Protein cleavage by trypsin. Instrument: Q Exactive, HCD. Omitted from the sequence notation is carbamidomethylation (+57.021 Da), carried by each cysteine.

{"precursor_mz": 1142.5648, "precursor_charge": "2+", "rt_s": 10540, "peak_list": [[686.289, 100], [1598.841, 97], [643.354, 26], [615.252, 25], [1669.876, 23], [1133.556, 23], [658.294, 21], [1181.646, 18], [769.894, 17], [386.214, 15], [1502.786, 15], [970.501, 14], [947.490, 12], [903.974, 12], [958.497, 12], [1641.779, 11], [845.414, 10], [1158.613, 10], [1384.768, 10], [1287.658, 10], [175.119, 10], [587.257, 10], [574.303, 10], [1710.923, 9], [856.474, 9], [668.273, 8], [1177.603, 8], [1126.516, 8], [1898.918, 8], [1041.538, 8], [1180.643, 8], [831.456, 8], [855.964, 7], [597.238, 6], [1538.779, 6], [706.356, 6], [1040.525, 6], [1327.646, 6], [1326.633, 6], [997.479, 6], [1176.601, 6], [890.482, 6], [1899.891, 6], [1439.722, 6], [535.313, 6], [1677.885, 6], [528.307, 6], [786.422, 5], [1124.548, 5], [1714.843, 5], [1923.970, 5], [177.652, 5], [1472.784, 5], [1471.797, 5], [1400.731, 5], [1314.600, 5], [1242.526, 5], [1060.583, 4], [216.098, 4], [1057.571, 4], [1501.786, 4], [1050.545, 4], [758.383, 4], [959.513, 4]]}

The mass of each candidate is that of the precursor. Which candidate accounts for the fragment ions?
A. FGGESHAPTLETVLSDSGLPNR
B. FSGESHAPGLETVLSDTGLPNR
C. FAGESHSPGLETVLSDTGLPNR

A
Matched b and y ions per candidate: 24 for A, 4 for B and 4 for C.

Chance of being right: 0.99
Assignments: b7 at 686.289; y15 at 1598.841; y6 at 643.354; b6 at 615.252; y16 at 1669.876; prec-H2O++ at 1133.556; a7 at 658.294; y3 at 386.214; y18++ at 947.490; y17++ at 903.974; y9 at 958.497; b16 at 1641.779; y8 at 845.414; y11 at 1158.613; y12 at 1287.658; y1 at 175.119; a6 at 587.257; b7-H2O at 668.273; b11 at 1126.516; b19 at 1898.918; b6-H2O at 597.238; y20++ at 1040.525; b13 iso1 at 1327.646; b13 at 1326.633; b10 at 997.479; b14 at 1439.722; y13 at 1400.731; y10 at 1057.571; y14 at 1501.786; y7 at 758.383